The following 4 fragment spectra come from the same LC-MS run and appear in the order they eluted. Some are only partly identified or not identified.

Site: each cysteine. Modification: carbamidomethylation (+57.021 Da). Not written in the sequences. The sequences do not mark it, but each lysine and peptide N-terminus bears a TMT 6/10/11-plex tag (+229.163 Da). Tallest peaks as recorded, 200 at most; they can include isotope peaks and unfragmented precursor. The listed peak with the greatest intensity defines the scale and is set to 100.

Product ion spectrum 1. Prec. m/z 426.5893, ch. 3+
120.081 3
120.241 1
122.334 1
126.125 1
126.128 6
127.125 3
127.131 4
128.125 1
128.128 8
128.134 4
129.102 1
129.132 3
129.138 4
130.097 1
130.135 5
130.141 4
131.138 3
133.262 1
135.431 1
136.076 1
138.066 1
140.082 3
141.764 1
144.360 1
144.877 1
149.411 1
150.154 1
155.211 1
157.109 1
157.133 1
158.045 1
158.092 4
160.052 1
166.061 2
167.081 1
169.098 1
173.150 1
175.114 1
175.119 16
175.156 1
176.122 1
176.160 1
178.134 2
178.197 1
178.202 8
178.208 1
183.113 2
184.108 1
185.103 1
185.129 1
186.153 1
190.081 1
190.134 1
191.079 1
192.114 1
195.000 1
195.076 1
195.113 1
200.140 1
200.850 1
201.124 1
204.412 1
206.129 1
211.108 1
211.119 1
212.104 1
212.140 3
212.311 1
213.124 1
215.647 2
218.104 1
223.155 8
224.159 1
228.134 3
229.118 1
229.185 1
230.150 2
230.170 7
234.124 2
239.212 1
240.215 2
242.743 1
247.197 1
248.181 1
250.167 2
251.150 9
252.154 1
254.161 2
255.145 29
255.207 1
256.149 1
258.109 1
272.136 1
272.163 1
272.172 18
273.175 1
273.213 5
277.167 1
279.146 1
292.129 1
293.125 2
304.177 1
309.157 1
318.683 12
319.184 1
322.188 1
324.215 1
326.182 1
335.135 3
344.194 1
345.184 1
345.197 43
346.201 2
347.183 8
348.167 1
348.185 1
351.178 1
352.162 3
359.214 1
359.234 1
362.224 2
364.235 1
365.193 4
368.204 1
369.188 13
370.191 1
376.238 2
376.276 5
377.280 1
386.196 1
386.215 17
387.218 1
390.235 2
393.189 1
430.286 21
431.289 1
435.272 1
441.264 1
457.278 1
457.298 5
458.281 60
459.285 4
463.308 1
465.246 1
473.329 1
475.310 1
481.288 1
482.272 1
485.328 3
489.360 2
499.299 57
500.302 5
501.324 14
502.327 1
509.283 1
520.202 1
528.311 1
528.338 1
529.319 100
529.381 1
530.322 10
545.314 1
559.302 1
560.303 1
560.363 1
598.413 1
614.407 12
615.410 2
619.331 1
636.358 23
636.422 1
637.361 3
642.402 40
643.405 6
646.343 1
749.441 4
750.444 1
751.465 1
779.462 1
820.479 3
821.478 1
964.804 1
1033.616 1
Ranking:
1. DIALHLNPR (50%)
2. DIALHINPR (50%)
Identified fragments (best match): 529.319 = b3 | 458.281 = b2 | 499.299 = y4 | 345.197 = b1 | 642.402 = b4 | 255.145 = y2-NH3 | 636.358 = y5 | 430.286 = a2 | 272.172 = y2 | 386.215 = y3 | 175.119 = y1 | 501.324 = a3 | 369.188 = y3-NH3 | 614.407 = a4 | 318.683 = y5++ | 530.322 = b3 isotope | 251.150 = internal LH | 223.155 = internal LH-CO | 128.128 = reporter | 230.170 = tag ion | 126.128 = reporter | 643.405 = b4 isotope | 130.135 = reporter | 500.302 = y4 isotope | 127.131 = reporter | 128.134 = reporter | 749.441 = y6 | 158.092 = y1-NH3 | 129.138 = reporter | 130.141 = reporter | 459.285 = b2 isotope | 365.193 = internal HLN | 820.479 = y7 | 129.132 = reporter | 637.361 = y5 isotope | 131.138 = reporter | 127.125 = reporter | 228.134 = internal LN | 615.410 = a4 isotope | 346.201 = b1 isotope | 254.161 = y2-H2O | 390.235 = b5++ | 322.188 = internal ALH | 619.331 = y5-NH3 | 364.235 = internal LHL | 387.218 = y3 isotope | 319.184 = y5++ isotope | 481.288 = y4-H2O | 431.289 = a2 isotope | 368.204 = y3-H2O | 502.327 = a3 isotope | 370.191 = y3-NH3 isotope | 779.462 = b5 | 273.175 = y2 isotope | 184.108 = internal NP-CO | 482.272 = y4-NH3 | 750.444 = y6 isotope | 252.154 = internal LH isotope | 435.272 = internal IALH | 157.109 = y1-H2O | 751.465 = a5 | 185.129 = internal IA | 212.104 = internal NP | 128.125 = reporter | 821.478 = y7 isotope | 157.133 = internal IA-CO | 224.159 = internal LH-CO isotope | 256.149 = y2-NH3 isotope | 200.140 = internal LN-CO | 126.125 = reporter | 176.122 = y1 isotope

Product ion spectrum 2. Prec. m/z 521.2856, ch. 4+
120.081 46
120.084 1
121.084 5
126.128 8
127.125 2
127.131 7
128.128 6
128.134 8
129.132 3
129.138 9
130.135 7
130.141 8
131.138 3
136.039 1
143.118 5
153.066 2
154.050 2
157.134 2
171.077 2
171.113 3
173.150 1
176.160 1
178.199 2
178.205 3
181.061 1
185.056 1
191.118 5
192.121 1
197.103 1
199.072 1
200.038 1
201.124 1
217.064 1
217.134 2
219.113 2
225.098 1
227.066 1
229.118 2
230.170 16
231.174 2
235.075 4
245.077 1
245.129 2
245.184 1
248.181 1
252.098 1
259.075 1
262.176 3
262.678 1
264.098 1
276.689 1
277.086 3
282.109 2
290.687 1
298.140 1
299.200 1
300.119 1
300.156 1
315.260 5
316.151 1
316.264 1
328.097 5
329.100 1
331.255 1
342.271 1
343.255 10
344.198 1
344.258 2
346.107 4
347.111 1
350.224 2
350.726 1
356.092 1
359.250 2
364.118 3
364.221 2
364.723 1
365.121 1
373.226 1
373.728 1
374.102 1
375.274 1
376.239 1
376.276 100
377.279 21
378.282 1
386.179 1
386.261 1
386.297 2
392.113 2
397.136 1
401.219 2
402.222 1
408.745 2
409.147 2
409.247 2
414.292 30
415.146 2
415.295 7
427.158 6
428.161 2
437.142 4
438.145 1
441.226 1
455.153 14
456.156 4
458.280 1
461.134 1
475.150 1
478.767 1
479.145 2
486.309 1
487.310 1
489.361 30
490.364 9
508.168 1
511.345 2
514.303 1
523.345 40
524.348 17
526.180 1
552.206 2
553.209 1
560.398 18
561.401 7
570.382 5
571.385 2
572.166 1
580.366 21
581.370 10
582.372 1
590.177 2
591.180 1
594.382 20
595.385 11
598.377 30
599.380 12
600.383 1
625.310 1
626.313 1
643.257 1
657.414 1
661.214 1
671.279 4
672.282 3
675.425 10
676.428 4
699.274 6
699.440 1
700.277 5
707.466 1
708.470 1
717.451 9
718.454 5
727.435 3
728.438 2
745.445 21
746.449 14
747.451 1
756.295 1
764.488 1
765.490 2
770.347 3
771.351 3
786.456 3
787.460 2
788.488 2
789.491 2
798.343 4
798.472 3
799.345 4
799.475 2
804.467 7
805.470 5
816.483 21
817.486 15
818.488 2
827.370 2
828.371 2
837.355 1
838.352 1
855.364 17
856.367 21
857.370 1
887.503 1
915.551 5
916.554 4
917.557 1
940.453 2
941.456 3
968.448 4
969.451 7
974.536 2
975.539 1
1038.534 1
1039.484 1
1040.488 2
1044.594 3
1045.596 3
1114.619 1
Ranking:
1. IAPSFAVESM(ox)EDALK (99%)
Modifications: oxidation on M10; Source protein: Carbamoyl-phosphate synthase [ammonia], mitochondrial (Cps1, Q8C196); Location: 561-575
Identified fragments: 376.276 = y1 | 120.081 = imm F | 489.361 = y2 | 598.377 = b4 | 414.292 = b2 | 580.366 = b4-H2O | 377.279 = y1 isotope | 745.445 = b5 | 816.483 = b6 | 560.398 = y3 | 230.170 = tag ion | 817.486 = b6 isotope | 746.449 = b5 isotope | 599.380 = b4 isotope | 581.370 = b4-H2O isotope | 343.255 = b1 | 675.425 = y4 | 490.364 = y2 isotope | 717.451 = a5 | 129.138 = reporter | 130.141 = reporter | 128.134 = reporter | 126.128 = reporter | 415.295 = b2 isotope | 130.135 = reporter | 804.467 = y5 | 127.131 = reporter | 561.401 = y3 isotope | 128.128 = reporter | 143.118 = internal AV-CO | 570.382 = a4 | 718.454 = a5 isotope | 121.084 = imm F isotope | 315.260 = a1 | 191.118 = internal FA-CO | 805.470 = y5 isotope | 915.551 = b7 | 676.428 = y4 isotope | 916.554 = b7 isotope | 346.107 = internal ESM(ox)-H2O | 235.075 = internal SM(ox) | 798.472 = b6-H2O | 786.456 = y5-H2O | 364.118 = internal ESM(ox) | 1045.596 = b8 isotope | 727.435 = b5-H2O | 277.086 = internal M(ox)E | 129.132 = reporter | 1044.594 = b8 | 131.138 = reporter | 171.113 = internal AV | 788.488 = a6 | 799.475 = b6-H2O isotope | 392.113 = internal M(ox)ED | 571.385 = a4 isotope | 479.145 = internal SM(ox)ED | 127.125 = reporter | 511.345 = b3 | 229.118 = internal VE | 219.113 = internal FA | 818.488 = b6 2nd isotope | 359.250 = y1-NH3 | 344.258 = b1 isotope | 787.460 = y5-H2O isotope | 728.438 = b5-H2O isotope | 386.297 = a2 | 789.491 = a6 isotope | 231.174 = tag ion isotope | 974.536 = y7-CH4SO | 374.102 = internal M(ox)ED-H2O | 747.451 = b5 2nd isotope | 625.310 = y9-NH3++ | 201.124 = internal VE-CO | 298.140 = internal VES-H2O | 600.383 = b4 2nd isotope | 227.066 = internal ED-H2O | 975.539 = y7-CH4SO isotope | 259.075 = internal M(ox)E-H2O | 316.151 = internal VES | 245.077 = internal ED | 657.414 = y4-H2O | 887.503 = y6-CH4SO | 245.184 = y2++ | 316.264 = a1 isotope | 217.064 = internal SM(ox)-H2O | 378.282 = y1 2nd isotope | 347.111 = internal ESM(ox)-H2O isotope | 582.372 = b4-H2O 2nd isotope | 300.156 = internal AVE | 192.121 = internal FA-CO isotope | 365.121 = internal ESM(ox) isotope | 917.557 = b7 2nd isotope | 1038.534 = y7

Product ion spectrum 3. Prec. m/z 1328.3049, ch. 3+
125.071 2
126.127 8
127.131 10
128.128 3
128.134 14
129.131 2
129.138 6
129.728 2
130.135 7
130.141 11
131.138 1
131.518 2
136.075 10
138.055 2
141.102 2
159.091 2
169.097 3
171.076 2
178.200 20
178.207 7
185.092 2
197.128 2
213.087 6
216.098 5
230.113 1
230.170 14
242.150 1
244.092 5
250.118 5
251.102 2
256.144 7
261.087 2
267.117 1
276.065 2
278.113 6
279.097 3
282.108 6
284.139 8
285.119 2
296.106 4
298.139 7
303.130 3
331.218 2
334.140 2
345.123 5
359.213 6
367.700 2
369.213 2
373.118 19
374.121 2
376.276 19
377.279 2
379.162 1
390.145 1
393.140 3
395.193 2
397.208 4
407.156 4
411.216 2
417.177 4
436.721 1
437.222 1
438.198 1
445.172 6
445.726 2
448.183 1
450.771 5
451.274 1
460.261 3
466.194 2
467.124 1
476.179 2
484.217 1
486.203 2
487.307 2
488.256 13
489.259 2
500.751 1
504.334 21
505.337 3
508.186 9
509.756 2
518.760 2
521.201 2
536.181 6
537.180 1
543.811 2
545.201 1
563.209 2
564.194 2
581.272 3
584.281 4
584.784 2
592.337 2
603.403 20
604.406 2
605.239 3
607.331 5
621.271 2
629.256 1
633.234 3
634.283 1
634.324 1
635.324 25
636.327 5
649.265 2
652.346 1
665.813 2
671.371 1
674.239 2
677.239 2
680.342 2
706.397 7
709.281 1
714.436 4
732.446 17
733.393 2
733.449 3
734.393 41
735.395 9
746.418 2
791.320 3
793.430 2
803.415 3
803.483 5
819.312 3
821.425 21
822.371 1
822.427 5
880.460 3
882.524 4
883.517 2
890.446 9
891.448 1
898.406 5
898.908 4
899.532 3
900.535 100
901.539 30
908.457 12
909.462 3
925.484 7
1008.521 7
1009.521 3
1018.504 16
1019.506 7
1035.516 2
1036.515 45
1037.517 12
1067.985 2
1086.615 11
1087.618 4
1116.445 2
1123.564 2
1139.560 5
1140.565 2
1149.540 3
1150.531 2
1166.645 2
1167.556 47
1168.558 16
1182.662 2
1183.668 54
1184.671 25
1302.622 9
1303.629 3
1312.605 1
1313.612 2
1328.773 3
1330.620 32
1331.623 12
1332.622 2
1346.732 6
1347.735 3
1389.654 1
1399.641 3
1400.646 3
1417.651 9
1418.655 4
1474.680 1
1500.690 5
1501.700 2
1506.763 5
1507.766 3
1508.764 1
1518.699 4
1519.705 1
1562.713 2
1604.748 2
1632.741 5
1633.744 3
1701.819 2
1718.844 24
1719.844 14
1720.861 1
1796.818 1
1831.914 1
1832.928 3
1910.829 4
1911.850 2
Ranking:
1. EEFVSSQMYSTNYDQILPDCYPWPAEVQK (99%)
Modifications: only the fixed ones; Source protein: NADP-dependent malic enzyme (Me1, P06801); Location: 537-565
Identified fragments: 900.535 = y6 | 1183.668 = y8 | 1167.556 = b8 | 1036.515 = b7 | 734.393 = b4 | 1330.620 = b9 | 901.539 = y6 isotope | 635.324 = b3 | 1184.671 = y8 isotope | 1718.844 = y12 | 504.334 = y2 | 821.425 = b5 | 603.403 = y3 | 376.276 = y1 | 373.118 = internal PDC | 732.446 = y4 | 1168.558 = b8 isotope | 1018.504 = b7-H2O | 128.134 = reporter | 1719.844 = y12 isotope | 230.170 = tag ion | 488.256 = b2 | 1331.623 = b9 isotope | 1037.517 = b7 isotope | 908.457 = b6 | 1086.615 = y7 | 130.141 = reporter | 127.131 = reporter | 136.075 = imm Y | 890.446 = b6-H2O | 1417.651 = b10 | 735.395 = b4 isotope | 1302.622 = a9 | 284.139 = internal PW | 126.127 = reporter | 298.139 = internal PAE | 1008.521 = a7 | 130.135 = reporter | 1019.506 = b7-H2O isotope | 256.144 = internal PW-CO | 706.397 = a4 | 359.213 = b1 | 536.181 = internal PDCY | 213.087 = internal PD | 278.113 = internal NY | 129.138 = reporter | 1346.732 = y9 | 450.771 = y6++ | 803.483 = y5 | 636.327 = b3 isotope | 216.098 = internal SQ | 1506.763 = y10 | 1139.560 = a8 | 244.092 = internal DQ | 1632.741 = b12 | 607.331 = a3 | 822.427 = b5 isotope | 250.118 = internal NY-CO | 1500.690 = b11-H2O | 882.524 = y6-H2O | 407.156 = internal YDQ | 1418.655 = b10 isotope | 1910.829 = b14 | 397.208 = internal PAEV | 1087.618 = y7 isotope | 1518.699 = b11 | 714.436 = y4-H2O | 633.234 = internal PDCYP | 1633.744 = b12 isotope | 803.415 = b5-H2O | 1399.641 = b10-H2O | 1400.646 = b10-H2O isotope | 128.128 = reporter | 1009.521 = a7 isotope | 393.140 = internal NYD | 733.449 = y4 isotope | 505.337 = y2 isotope | 460.261 = a2 | 1303.629 = a9 isotope | 909.462 = b6 isotope | 279.097 = internal YD | 1347.735 = y9 isotope | 880.460 = a6 | 819.312 = internal PDCYPW | 1149.540 = b8-H2O | 169.097 = internal PA | 581.272 = internal PWPAE | 1507.766 = y10 isotope | 1832.928 = y13 isotope | 303.130 = internal SSQ | 159.091 = imm W | 466.194 = internal YSTN | 793.430 = a5 | 331.218 = a1 | 487.307 = y2-NH3 | 1604.748 = a12 | 604.406 = y3 isotope | 285.119 = internal SSQ-H2O | 1701.819 = y12-NH3 | 489.259 = b2 isotope | 1501.700 = b11-H2O isotope | 1332.622 = b9 2nd isotope | 251.102 = internal YS | 521.201 = internal NYDQ | 1313.612 = b9-H2O isotope | 141.102 = internal PA-CO | 680.342 = internal PWPAEV | 592.337 = y8++ | 543.811 = y7++ | 185.092 = internal PD-CO | 276.065 = internal DC | 377.279 = y1 isotope | 129.131 = reporter | 1166.645 = y8-NH3 | 374.121 = internal PDC isotope | 1140.565 = a8 isotope | 486.203 = internal LPDC | 242.150 = internal QI | 1831.914 = y13 | 891.448 = b6-H2O isotope | 451.274 = y6++ isotope | 1508.764 = y10 2nd isotope | 1389.654 = a10 | 1519.705 = b11 isotope | 537.180 = internal PDCY isotope | 1720.861 = y12 2nd isotope | 379.162 = internal TNY | 484.217 = internal WPAE | 1312.605 = b9-H2O | 131.138 = reporter

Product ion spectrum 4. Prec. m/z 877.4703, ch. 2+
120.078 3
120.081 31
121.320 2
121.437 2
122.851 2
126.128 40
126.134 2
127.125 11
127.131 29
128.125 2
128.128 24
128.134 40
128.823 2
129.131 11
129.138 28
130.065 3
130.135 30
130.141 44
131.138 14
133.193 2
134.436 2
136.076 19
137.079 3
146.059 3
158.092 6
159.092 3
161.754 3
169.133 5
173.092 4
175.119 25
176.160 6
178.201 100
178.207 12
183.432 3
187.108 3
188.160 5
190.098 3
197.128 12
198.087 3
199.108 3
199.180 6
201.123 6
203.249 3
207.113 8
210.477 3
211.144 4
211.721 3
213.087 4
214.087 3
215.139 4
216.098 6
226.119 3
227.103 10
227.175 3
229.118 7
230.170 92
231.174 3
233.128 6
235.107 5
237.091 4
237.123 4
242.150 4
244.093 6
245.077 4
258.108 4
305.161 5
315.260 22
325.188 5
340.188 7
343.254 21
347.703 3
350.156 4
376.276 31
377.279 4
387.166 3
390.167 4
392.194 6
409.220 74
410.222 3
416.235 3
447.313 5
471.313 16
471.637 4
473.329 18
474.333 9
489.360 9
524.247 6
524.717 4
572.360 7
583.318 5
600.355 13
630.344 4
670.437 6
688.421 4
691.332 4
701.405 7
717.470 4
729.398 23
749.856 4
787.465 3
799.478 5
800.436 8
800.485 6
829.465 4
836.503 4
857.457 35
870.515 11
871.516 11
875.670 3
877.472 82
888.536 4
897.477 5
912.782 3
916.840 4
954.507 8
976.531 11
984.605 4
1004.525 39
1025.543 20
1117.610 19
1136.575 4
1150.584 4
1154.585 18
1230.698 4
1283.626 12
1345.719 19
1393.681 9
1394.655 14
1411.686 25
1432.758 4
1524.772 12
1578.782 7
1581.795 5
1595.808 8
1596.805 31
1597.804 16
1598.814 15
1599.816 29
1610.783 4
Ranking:
1. IQEEAGFLIDSFR (99%)
Modifications: only the fixed ones
Identified fragments: 230.170 = tag ion | 877.472 = p++ | 409.220 = y3 | 130.141 = reporter | 128.134 = reporter | 126.128 = reporter | 1004.525 = b7 | 857.457 = b6 | 120.081 = imm F | 130.135 = reporter | 127.131 = reporter | 129.138 = reporter | 1411.686 = y12 | 175.119 = y1 | 128.128 = reporter | 729.398 = b4 | 315.260 = a1 | 343.254 = b1 | 1025.543 = y9 | 1117.610 = b8 | 1345.719 = b10 | 1154.585 = y10 | 471.313 = b2 | 131.138 = reporter | 1394.655 = y12-NH3 | 600.355 = b3 | 1283.626 = y11 | 127.125 = reporter | 129.131 = reporter | 976.531 = a7 | 1393.681 = y12-H2O | 954.507 = y8 | 207.113 = internal SF-CO | 800.436 = b5 | 572.360 = a3 | 701.405 = a4 | 229.118 = internal ID | 524.247 = y4 | 199.180 = internal LI-CO | 392.194 = y3-NH3 | 201.123 = internal ID-CO | 158.092 = y1-NH3 | 897.477 = y7 | 305.161 = y2-NH3 | 235.107 = internal SF | 258.108 = internal QE | 1136.575 = y10-H2O | 829.465 = a6 | 1432.758 = b11 | 1230.698 = b9 | 227.175 = internal LI | 410.222 = y3 isotope | 231.174 = tag ion isotope | 126.134 = reporter | 128.125 = reporter

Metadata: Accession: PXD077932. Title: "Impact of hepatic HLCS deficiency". Organism of origin: Mus musculus. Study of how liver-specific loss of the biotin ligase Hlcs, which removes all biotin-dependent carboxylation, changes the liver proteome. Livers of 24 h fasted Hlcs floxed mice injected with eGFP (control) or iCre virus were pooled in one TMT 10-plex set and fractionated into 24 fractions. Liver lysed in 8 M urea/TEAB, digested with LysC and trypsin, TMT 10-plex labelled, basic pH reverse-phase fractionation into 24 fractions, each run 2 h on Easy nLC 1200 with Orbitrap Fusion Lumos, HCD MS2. Sample conditions: run type: fraction series; material: liver; genotype: Hlcs floxed; time: 24 h fasted; tmt mix: eGFP-injected control and iCre-injected Hlcs liver knockout; fraction: 3. The enzyme used for digestion was trypsin. Instrument and fragmentation method: Orbitrap Fusion Lumos, HCD.